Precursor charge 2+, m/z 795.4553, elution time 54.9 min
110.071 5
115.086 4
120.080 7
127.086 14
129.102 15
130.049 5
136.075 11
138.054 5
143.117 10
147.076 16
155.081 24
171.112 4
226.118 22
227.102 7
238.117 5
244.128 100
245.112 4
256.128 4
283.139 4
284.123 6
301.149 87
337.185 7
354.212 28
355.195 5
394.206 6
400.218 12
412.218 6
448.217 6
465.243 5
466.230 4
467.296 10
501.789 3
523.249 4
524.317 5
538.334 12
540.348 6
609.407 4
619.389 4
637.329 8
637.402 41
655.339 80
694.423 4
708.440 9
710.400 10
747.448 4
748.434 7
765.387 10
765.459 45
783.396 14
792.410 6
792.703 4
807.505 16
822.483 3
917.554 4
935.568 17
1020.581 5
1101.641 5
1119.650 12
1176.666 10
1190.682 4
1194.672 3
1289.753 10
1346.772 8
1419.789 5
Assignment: GIPQKIAVQPGTVGPQ
Reliability: 99%
Modifications: none; Formula: C71H120N20O21; Precursor mass error: +1.5 ppm; Bonds covered: 11 of 15; Observed mass: 1588.896 Da; Order not fixed by the main ion series: G1-I2, P3-Q4, P10-T12
Peak identities: int PG-CO (127.086), y1-NH3 (130.049), a2 (143.117), y1 (147.076), int PG (155.081), b2 (171.112), y2-H2O (226.118), y2-NH3 (227.102), int PGT-H2O (238.117), y2 (244.128), int PGT (256.128), y3-H2O (283.139), y3-NH3 (284.123), y3 (301.149), int PQK (354.212), int PGTV (355.195), y4 (400.218), int PGTVG (412.218), int IPQK (467.296), b5 (524.317), int PQKIA (538.334), a6 (609.407), b6-H2O (619.389), y7-H2O (637.329), b6 (637.402), y7 (655.339), b7 (708.440), y14++ (710.400), y8-H2O (765.387), y8 (783.396), b8 (807.505), b9-H2O (917.554), b9 (935.568), y12-H2O (1176.666), b12 (1190.682), y12 (1194.672), b13 (1289.753), b14 (1346.772), y14 (1419.789)

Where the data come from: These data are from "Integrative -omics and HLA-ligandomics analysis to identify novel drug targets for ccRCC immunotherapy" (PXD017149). This one is from Homo sapiens. HLA class I (W6/32) and class II (Tü39, L243) peptide complexes immunoaffinity purified from tissue; peptides analysed by reversed-phase nanoLC-MS/MS on LTQ Orbitrap, five technical replicates per sample; Proteome Discoverer search, unspecific cleavage, 5% FDR. Peptides analyzed as is, no protease digest. Tandem mass spectra were obtained on LTQ Orbitrap by means of HCD fragmentation.